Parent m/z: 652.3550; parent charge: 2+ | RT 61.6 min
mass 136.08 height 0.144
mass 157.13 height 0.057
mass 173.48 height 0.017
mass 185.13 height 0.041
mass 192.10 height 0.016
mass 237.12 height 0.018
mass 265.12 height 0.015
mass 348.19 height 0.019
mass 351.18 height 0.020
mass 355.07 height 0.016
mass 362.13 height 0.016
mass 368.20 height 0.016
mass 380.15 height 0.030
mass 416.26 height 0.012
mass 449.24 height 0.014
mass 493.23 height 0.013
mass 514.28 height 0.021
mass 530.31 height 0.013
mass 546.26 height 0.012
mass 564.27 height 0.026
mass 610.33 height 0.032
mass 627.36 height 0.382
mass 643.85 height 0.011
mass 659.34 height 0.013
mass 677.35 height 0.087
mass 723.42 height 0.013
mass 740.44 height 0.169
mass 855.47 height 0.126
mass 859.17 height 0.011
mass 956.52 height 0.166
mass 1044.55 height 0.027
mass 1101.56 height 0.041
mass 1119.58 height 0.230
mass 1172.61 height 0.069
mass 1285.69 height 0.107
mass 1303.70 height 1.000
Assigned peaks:
416.26,y3
530.31,y4
627.36,y5
740.44,y6
855.47,y7
956.52,y8
1119.58,y9
185.13,b2
348.19,b3
449.24,b4
564.27,b5
677.35,b6
1044.55,b9
1172.61,b10
610.33,y5-NH3
723.42,y6-NH3
1101.56,y9-H2O
546.26,b5-H2O
659.34,b6-H2O
157.13,a2
643.85,parent-NH3²⁺
1303.70,parent
237.12,internal YT-CO
265.12,internal YT
362.13,internal YTD-H2O
368.20,internal PNR
380.15,internal YTD
493.23,internal LYTD
136.08,imm(Y)
Match: ALYTDLPNRQL, secure, 99%
Molecular formula: C58H94N16O18; Calculated mass: 1302.6932 Da; Matched intensity: 93%; Backbone bonds with an ion: 9 of 10; Measured neutral mass: 1302.695 Da; Order taken from the database: A1-L2

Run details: The sample material stems from Homo sapiens. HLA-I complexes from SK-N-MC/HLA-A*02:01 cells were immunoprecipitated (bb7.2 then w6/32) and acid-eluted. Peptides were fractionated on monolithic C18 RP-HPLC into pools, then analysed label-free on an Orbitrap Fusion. Conditions of this sample: run type: fraction series; strain: SK-N-MC expressing HLA-A*02:01; material: cells; health: Ewing sarcoma; treatment: untreated; extract: HLA class I peptides (bb7.2 immunoprecipitation); fraction: 10. Digestion enzyme: none used. The experiment used Orbitrap Fusion as its mass spectrometer.